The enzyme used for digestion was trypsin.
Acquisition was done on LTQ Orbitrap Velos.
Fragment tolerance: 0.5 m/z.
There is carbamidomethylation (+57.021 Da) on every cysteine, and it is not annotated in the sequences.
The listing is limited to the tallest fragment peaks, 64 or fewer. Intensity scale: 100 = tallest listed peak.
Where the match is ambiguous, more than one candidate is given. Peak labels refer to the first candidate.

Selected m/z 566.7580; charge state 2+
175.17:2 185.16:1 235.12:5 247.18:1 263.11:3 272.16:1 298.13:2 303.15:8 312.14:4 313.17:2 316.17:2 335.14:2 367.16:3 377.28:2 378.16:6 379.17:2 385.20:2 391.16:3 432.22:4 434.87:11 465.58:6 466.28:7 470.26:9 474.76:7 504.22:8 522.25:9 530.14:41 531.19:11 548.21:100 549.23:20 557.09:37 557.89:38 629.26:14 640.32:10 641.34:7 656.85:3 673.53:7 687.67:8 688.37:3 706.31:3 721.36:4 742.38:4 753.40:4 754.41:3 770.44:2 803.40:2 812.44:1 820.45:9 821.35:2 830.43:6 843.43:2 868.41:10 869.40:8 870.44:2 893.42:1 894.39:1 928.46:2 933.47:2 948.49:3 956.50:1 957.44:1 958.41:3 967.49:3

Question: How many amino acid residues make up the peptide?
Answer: Number of residues: 10.

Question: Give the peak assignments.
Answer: 312.14 y2 +MR(+6), 629.26 y5 +AMD, 742.38 y6 +L, 958.41 y8 +DT, 391.16 b4, 504.22 b5 +L, 706.31 b7 +AM, 688.37 b7-H2O, 557.89 precursor-H2O++

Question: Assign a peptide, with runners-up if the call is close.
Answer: SSDTLAMDMR(+6)
How sure: almost certain

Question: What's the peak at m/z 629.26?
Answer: Assignment for m/z 629.26: y5, i.e. the last 5 residues (AMDMR), charge 1+.

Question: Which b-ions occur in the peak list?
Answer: b4, b5 and b7.

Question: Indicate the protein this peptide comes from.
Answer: Protein PRRC2B (PRRC2B, Q5JSZ5), residues 764 to 773.

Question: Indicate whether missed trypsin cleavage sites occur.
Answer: The peptide contains none.